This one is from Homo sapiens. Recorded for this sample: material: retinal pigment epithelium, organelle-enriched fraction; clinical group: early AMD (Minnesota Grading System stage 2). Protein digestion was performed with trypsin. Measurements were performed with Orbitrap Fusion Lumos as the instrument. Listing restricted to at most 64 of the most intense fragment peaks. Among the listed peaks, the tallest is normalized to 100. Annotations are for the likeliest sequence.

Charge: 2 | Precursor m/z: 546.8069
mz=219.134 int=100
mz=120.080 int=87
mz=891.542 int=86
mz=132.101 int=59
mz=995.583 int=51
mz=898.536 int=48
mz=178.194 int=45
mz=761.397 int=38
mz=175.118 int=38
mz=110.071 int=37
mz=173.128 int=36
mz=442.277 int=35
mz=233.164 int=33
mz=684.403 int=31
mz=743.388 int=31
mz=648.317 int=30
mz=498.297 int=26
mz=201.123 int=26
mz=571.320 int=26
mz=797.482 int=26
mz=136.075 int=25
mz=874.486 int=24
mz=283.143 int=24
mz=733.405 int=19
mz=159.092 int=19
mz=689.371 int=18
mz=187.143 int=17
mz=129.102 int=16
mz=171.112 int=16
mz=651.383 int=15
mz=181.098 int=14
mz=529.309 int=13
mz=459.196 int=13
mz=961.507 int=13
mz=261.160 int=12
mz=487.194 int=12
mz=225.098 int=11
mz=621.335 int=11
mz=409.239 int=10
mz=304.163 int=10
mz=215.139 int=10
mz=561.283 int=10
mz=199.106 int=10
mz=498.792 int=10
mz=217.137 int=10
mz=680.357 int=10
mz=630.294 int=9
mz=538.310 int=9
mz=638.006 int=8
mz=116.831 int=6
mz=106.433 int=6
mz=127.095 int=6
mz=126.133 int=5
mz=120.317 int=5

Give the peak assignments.
132.10,y1
219.13,y2
561.28,b4
648.32,b5
761.40,b6
874.49,b7
961.51,b8
201.12,y2-18
651.38,y6-18
630.29,b5-18
743.39,b6-18
283.14,a2
733.41,a6
225.10,int(HS)
110.07,imm. H
120.08,imm. F
136.08,imm. Y

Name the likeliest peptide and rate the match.
- FYLHSLLSL (confidence 99%)

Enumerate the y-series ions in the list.
y1 and y2.

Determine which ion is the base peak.
m/z 219.134, ion y2, the last 2 residues (SL), charge 1+.

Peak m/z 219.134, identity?
The peak at m/z 219.134 comes from y2, that is, the last 2 residues (SL), charge 1+.